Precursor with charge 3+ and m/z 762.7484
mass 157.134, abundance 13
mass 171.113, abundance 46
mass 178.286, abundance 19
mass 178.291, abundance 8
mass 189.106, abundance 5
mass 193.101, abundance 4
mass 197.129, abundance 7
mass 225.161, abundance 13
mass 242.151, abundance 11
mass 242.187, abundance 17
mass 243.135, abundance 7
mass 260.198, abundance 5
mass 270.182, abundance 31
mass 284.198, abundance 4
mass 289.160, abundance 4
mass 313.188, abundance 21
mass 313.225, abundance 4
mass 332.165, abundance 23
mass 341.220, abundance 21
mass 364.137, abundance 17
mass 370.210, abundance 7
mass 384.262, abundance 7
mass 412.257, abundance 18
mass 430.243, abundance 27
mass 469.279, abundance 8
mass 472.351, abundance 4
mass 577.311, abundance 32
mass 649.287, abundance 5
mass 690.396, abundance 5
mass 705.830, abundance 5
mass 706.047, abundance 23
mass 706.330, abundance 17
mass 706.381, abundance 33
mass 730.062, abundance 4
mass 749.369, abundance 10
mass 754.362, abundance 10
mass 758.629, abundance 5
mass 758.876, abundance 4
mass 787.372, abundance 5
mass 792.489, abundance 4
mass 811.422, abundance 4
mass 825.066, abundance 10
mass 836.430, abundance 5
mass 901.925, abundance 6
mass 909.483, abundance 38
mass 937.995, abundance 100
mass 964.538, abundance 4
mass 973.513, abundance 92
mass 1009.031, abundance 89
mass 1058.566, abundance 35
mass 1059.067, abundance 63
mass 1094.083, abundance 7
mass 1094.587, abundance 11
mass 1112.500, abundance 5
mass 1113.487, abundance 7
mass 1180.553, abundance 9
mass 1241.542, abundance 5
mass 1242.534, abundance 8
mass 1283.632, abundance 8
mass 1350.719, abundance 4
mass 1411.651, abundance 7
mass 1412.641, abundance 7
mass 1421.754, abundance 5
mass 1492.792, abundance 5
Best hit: VAVAAGPVEAAEEKTEFDVILK
Conf.: 99%
Mods: none
Formula: C103H168N24O34
Calculated monoisotopic mass: 2285.2155 Da
Precursor mass error: +3.4 ppm
Share of listed intensity explained: 68%
Cleavages seen: 13 of 21
Protein match: Large ribosomal subunit protein bL12 (rplL, P0A7K4)
Precursor neutral mass: 2285.223 Da
Peptide ends: one end was not made by the enzyme
Order taken from the database: P7-V8, E12-K14, T15-D18, V19-I20, L21-K22
Assigned peaks:
mass 157.134, abundance 13, ion unknown
mass 171.113, abundance 46, ion b2+
mass 178.286, abundance 19, ion unknown
mass 178.291, abundance 8, ion unknown
mass 189.106, abundance 5, ion unknown
mass 193.101, abundance 4, ion unknown
mass 197.129, abundance 7, ion int PV
mass 225.161, abundance 13, ion unknown
mass 242.151, abundance 11, ion int AVA
mass 242.187, abundance 17, ion a3+
mass 243.135, abundance 7, ion unknown
mass 260.198, abundance 5, ion y2+
mass 270.182, abundance 31, ion b3+
mass 284.198, abundance 4, ion unknown
mass 289.160, abundance 4, ion unknown
mass 313.188, abundance 21, ion int AVAA
mass 313.225, abundance 4, ion a4+
mass 332.165, abundance 23, ion unknown
mass 341.220, abundance 21, ion b4+
mass 364.137, abundance 17, ion unknown
mass 370.210, abundance 7, ion unknown
mass 384.262, abundance 7, ion a5+
mass 412.257, abundance 18, ion b5+
mass 430.243, abundance 27, ion unknown
mass 469.279, abundance 8, ion b6+
mass 472.351, abundance 4, ion y4+
mass 577.311, abundance 32, ion unknown
mass 649.287, abundance 5, ion unknown
mass 690.396, abundance 5, ion unknown
mass 705.830, abundance 5, ion unknown
mass 706.047, abundance 23, ion y20+++
mass 706.330, abundance 17, ion unknown
mass 706.381, abundance 33, ion y20+++ 13C
mass 730.062, abundance 4, ion unknown
mass 749.369, abundance 10, ion unknown
mass 754.362, abundance 10, ion unknown
mass 758.629, abundance 5, ion unknown
mass 758.876, abundance 4, ion unknown
mass 787.372, abundance 5, ion unknown
mass 792.489, abundance 4, ion unknown
mass 811.422, abundance 4, ion y14++
mass 825.066, abundance 10, ion unknown
mass 836.430, abundance 5, ion unknown
mass 901.925, abundance 6, ion unknown
mass 909.483, abundance 38, ion y16++
mass 937.995, abundance 100, ion y17++
mass 964.538, abundance 4, ion y8+
mass 973.513, abundance 92, ion y18++
mass 1009.031, abundance 89, ion y19++
mass 1058.566, abundance 35, ion y20++
mass 1059.067, abundance 63, ion y20++ 13C
mass 1094.083, abundance 7, ion y21++
mass 1094.587, abundance 11, ion y21++ 13C
mass 1112.500, abundance 5, ion unknown
mass 1113.487, abundance 7, ion unknown
mass 1180.553, abundance 9, ion unknown
mass 1241.542, abundance 5, ion unknown
mass 1242.534, abundance 8, ion unknown
mass 1283.632, abundance 8, ion unknown
mass 1350.719, abundance 4, ion y11+
mass 1411.651, abundance 7, ion unknown
mass 1412.641, abundance 7, ion unknown
mass 1421.754, abundance 5, ion y12+
mass 1492.792, abundance 5, ion y13+

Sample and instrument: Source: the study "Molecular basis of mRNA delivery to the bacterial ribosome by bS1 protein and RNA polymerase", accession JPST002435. The biological material was derived from Escherichia coli. Sample details: fraction: peptide SEC fraction 7. Proteins were cut into peptides with trypsin. The mass spectrometer used was Orbitrap Fusion Lumos, with HCD as the fragmentation method.